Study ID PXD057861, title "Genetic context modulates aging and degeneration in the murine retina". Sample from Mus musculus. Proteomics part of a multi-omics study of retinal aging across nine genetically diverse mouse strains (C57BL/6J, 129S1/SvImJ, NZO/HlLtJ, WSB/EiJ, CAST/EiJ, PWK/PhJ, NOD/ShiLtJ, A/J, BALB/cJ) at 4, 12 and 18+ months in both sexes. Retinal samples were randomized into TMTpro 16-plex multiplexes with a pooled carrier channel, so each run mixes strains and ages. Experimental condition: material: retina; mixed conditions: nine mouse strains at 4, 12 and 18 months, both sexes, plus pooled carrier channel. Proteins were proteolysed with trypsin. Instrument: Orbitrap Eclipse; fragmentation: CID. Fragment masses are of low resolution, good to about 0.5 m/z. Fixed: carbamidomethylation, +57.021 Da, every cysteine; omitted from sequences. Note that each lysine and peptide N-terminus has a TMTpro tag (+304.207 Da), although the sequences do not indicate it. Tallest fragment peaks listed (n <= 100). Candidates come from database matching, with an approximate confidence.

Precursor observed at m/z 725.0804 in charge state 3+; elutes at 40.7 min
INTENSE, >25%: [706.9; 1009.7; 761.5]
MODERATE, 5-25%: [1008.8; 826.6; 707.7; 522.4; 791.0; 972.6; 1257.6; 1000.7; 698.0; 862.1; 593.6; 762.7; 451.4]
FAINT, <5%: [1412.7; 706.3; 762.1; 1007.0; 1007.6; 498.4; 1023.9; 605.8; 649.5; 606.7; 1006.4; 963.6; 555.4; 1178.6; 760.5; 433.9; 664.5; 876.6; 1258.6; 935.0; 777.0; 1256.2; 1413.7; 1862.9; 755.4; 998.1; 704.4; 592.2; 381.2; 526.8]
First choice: KEEGGTSDPAAAK
Conf.: 99%
Modifications: only the fixed ones; Explained intensity: 59%; Protein match: Complexin-4 (Cplx4, Q80WM3); Protein positions: 26-38; Residues the ladder does not order: K1-E3, G4-T6
Identified fragments: y(1) = 451.4 | b(3)++ = 498.4 | y(2) = 522.4 | y(3) = 593.6 | b(6)++ = 605.8 | b(7)++ = 649.5 | y(4) = 664.5 | b(8)-H2O++ = 698.0 | b(8)++ = 706.9 | y(5) = 761.5 | b(10)++ = 791.0 | b(11)++ = 826.6 | b(12)++ = 862.1 | y(6) = 876.6 | y(7) = 963.6 | y(10) = 1178.6 | b(8) = 1412.7 | b(8) isotope = 1413.7